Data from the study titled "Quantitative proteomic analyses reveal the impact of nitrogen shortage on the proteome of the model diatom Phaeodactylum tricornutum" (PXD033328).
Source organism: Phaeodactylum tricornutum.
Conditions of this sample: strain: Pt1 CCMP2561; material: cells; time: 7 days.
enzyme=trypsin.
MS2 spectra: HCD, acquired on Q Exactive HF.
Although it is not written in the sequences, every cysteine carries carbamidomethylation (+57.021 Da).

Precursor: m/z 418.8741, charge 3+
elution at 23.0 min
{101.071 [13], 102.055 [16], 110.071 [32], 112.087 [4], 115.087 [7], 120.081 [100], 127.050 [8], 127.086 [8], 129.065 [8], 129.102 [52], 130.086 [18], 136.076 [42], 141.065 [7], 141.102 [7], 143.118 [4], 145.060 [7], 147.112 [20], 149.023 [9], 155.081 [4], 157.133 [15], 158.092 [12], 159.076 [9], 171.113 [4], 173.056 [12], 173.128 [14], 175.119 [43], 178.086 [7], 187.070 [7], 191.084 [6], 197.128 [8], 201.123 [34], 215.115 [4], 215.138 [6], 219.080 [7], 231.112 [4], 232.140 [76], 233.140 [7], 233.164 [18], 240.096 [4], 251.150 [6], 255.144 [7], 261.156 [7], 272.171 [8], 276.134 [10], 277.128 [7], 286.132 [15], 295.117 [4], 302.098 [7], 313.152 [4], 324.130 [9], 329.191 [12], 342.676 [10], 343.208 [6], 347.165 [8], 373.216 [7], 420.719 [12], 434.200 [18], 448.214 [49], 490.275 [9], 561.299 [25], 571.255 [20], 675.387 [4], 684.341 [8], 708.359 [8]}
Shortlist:
#1 DGEIGVLHSDGR (0.99)
Calculated monoisotopic mass: 1253.6000 Da; Mass error: +0.4 ppm; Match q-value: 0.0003; Source protein: Glutamine--fructose-6-phosphate aminotransferase [isomerizing] (GFA1, B7G6T5); Taxon: Phaeodactylum tricornutum; Stretches of unproven order: D1-G2, G5-V6
Annotated peaks:
{101.071 [13] unknown, 102.055 [16] imm(E), 110.071 [32] imm(H), 112.087 [4] imm(R-17), 115.087 [7] unknown, 120.081 [100] unknown, 127.050 [8] unknown, 127.086 [8] unknown, 129.065 [8] unknown, 129.102 [52] unknown, 130.086 [18] unknown, 136.076 [42] unknown, 141.065 [7] unknown, 141.102 [7] unknown, 143.118 [4] unknown, 145.060 [7] a2, 147.112 [20] unknown, 149.023 [9] unknown, 155.081 [4] unknown, 157.133 [15] unknown, 158.092 [12] y1-17, 159.076 [9] unknown, 171.113 [4] unknown, 173.056 [12] b2, 173.128 [14] unknown, 175.119 [43] y1, 178.086 [7] unknown, 187.070 [7] unknown, 191.084 [6] unknown, 197.128 [8] unknown, 201.123 [34] unknown, 215.115 [4] y2-17, 215.138 [6] unknown, 219.080 [7] unknown, 231.112 [4] unknown, 232.140 [76] y2, 233.140 [7] unknown, 233.164 [18] unknown, 240.096 [4] unknown, 251.150 [6] unknown, 255.144 [7] unknown, 261.156 [7] unknown, 272.171 [8] unknown, 276.134 [10] unknown, 277.128 [7] y5-18^2, 286.132 [15] y5^2, 295.117 [4] unknown, 302.098 [7] b3, 313.152 [4] unknown, 324.130 [9] unknown, 329.191 [12] unknown, 342.676 [10] y6^2, 343.208 [6] unknown, 347.165 [8] y3, 373.216 [7] unknown, 420.719 [12] y8^2, 434.200 [18] y4, 448.214 [49] unknown, 490.275 [9] unknown, 561.299 [25] unknown, 571.255 [20] y5, 675.387 [4] unknown, 684.341 [8] y6, 708.359 [8] unknown}